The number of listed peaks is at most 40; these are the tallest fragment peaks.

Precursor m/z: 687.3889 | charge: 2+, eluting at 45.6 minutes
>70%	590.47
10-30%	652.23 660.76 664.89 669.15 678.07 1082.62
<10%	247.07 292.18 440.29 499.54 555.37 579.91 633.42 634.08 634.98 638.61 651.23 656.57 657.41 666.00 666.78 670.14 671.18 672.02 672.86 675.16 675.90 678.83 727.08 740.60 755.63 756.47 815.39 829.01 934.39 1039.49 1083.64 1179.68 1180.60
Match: [Carbamidomethyl]-HPPAVYVLPPAR
Confidence: doubtful, 30%
Also possible: H[Carbamidomethyl]PPAVYVLPPAR, doubtful, 10%; other, tentative, 60%
These differ only in where the modification sits.
Observed mass: 1372.763 Da
Peak identities, taking the likeliest candidate:
m/z 590.47: y11^2
m/z 678.07: precursor-H2O^2
m/z 652.23: y6
m/z 1082.62: y10
m/z 1083.64: y10 13C
m/z 1179.68: y11
m/z 815.39: y7
m/z 440.29: y4
m/z 1180.60: y11 13C
m/z 934.39: b8
m/z 292.18: b2

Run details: The sample was obtained from Rattus norvegicus. Sample conditions: strain: A10 (ATCC CRL-1476); material: aortic vascular smooth muscle cells; medium: high glucose DMEM with 10% fetal bovine serum; treatment: rabbit serum control pull-down; extract: immunoprecipitate eluate. Digested with trypsin. Instrument: LTQ Orbitrap Elite; fragmentation: CID. The fragment scans are low resolution (about ±0.5 m/z).